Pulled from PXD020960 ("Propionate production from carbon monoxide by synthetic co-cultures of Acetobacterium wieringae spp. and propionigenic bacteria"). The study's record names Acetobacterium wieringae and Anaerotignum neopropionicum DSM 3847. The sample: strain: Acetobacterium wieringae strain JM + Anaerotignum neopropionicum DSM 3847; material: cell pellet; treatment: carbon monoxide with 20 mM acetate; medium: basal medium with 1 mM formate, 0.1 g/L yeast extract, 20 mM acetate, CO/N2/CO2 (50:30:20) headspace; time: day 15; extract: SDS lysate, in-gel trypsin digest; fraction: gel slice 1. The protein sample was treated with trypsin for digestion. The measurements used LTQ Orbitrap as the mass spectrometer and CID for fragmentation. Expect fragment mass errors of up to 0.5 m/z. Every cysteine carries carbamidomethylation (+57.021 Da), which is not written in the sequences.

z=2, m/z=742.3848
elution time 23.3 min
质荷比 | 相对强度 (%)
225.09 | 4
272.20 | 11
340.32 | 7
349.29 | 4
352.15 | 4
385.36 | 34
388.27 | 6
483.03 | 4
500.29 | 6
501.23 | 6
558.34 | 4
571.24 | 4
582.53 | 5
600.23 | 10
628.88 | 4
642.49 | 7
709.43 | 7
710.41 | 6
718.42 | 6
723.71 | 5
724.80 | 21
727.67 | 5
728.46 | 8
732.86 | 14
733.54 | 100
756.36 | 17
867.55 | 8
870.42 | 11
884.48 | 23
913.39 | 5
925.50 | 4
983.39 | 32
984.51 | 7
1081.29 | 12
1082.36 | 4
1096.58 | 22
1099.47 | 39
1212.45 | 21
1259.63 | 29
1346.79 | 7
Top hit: HSYLVQNAADIPR
ID confidence: 0.99
Molecular formula: C65H102N20O20; Error: -1.9 ppm; Bonds covered: 11 of 12; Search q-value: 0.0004; Measured neutral mass: 1482.755 Da
Ion assignments: 272.20 [y2] | 385.36 [y3] | 500.29 [y4] | 571.24 [y5] | 642.49 [y6] | 756.36 [y7] | 884.48 [y8] | 983.39 [y9] | 1096.58 [y10] | 1259.63 [y11] | 1346.79 [y12] | 225.09 [b2] | 388.27 [b3] | 501.23 [b4] | 600.23 [b5] | 728.46 [b6] | 913.39 [b8] | 984.51 [b9] | 1099.47 [b10] | 1212.45 [b11] | 867.55 [y8-NH3] | 733.54 [precursor-H2O++]